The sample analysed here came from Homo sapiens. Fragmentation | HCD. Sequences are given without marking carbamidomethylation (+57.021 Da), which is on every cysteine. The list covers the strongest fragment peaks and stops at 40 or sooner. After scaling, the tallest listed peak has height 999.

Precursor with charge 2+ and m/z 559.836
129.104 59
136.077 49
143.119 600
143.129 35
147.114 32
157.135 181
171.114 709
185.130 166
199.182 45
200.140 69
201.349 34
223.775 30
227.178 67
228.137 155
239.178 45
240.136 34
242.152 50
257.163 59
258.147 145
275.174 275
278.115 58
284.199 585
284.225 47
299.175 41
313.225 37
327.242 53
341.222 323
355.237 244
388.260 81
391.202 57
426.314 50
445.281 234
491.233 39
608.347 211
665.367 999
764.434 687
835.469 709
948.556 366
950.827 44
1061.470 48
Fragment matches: {"147.11": "y1", "275.17": "y2", "388.26": "y3", "445.28": "y4", "608.35": "y5", "665.37": "y6", "764.43": "y7", "835.47": "y8", "948.56": "y9", "171.11": "b2", "284.20": "b3", "355.24": "b4", "129.10": "y1-18", "257.16": "y2-18", "258.15": "y2-17", "143.12": "a2", "327.24": "a4", "157.14": "internal-LA-28", "185.13": "internal-LA", "228.14": "internal-AVG", "242.15": "internal-IQ", "278.12": "internal-GYG", "299.18": "internal-GIQ", "341.22": "internal-LAVG", "391.20": "internal-AVGY", "136.08": "Y immonium"}
Best hit: AVLAVGYGIQK
Certainty: 99%
Mods: none
Chemical formula: C52H87N13O14
Calculated mass: 1117.6495 Da
Bond coverage: 9 of 10
From protein: Cathepsin K (CTSK, P43235)
Location: 277-287
Protein's organism: Homo sapiens
Order not shown by the fragments: A1-V2